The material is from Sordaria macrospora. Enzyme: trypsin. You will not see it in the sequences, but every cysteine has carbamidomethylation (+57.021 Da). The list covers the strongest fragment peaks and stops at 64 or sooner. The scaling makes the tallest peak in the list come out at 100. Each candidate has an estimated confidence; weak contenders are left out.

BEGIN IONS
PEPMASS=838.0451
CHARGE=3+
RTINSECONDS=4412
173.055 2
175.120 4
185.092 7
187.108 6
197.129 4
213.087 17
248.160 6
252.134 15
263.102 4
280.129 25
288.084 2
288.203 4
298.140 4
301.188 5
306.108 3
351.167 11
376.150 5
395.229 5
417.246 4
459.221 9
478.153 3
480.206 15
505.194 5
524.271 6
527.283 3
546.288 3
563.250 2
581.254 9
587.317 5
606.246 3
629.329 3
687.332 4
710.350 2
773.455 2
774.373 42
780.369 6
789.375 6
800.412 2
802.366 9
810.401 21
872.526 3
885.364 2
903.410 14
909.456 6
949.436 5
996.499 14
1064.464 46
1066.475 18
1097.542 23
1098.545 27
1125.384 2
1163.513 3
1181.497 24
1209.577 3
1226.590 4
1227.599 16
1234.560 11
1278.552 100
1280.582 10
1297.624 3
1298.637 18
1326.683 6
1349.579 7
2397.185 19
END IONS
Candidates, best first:
1. GDDW(+3.99)KPVFDVAPDYESYEFTK | high, 90%
Mods: oxidation to kynurenine on W4
Chemical formula: C116H158N24O39
Theoretical neutral mass: 2511.1118 Da
Precursor error: +0.7 ppm
Backbone bonds with an ion: 17 of 20
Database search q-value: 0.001
Protein match: Uncharacterized protein (SMACR_02671, A0A8S9A356)
Protein positions: 345-365
Species: Sordaria macrospora
Stretches of unproven order: G1-D2, P6-V7, T20-K21
Fragment annotation: y(10) 1278.552; b(9) 1064.464; y(6) 774.373; y(9) 1181.497; y(8) 1066.475; internal-PD 213.087; y(7) 903.410; b(11) 1234.560; b(7) 802.366; internal-PVFD 459.221; internal-PD-CO 185.092; y(11) 1349.579; y(2) 248.160; y(4) 524.271; internal-PDYE 505.194; y(3) 395.229; internal-PDY 376.150; b(8) 949.436; internal-FD 263.102; internal-PV 197.129; y(5) 687.332; internal-PVFDVA 629.329; b(5) 606.246; internal-DW(+3.99) 306.108; b(4) 478.153; b(3) 288.084; b(2) 173.055